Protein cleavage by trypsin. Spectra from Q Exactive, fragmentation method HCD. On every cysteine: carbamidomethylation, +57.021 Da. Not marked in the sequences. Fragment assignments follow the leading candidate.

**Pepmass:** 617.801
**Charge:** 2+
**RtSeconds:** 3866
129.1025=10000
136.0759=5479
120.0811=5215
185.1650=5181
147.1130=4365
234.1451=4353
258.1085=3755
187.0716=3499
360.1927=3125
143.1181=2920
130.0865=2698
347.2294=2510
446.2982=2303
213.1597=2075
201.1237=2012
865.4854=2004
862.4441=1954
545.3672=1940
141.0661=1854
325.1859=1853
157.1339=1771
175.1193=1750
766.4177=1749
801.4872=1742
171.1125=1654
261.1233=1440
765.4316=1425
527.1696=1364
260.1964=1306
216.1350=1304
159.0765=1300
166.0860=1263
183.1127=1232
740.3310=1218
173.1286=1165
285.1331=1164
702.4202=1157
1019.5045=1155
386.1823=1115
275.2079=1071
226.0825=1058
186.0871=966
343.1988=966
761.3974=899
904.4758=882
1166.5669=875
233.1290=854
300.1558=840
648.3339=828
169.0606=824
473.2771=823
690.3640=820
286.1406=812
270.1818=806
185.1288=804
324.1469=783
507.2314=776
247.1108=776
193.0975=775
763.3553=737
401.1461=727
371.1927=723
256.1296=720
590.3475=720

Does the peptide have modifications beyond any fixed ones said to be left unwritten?
Yes. The peptide carries the following: cyclisation to pyroglutamate on the N-terminus.

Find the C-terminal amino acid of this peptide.
Lysine (K)

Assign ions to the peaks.
129.1025 y1-H2O+
130.0865 y1-NH3+
136.0759 imm Y
147.1130 y1+
216.1350 y2-H2O+
226.0825 b2+
234.1451 y2+
347.2294 y3+
446.2982 y4+
527.1696 b5+
545.3672 y5+

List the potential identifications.
[Gln->pyro-Glu]-QNEDGYVVLSK (99%)

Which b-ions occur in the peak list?
b2 and b5.

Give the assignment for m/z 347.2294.
At m/z 347.2294 the ion is y3+, which denotes the last 3 residues (LSK), charge 1+.

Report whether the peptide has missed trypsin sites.
Zero missed sites.

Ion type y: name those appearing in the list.
y1, y2, y3, y4 and y5.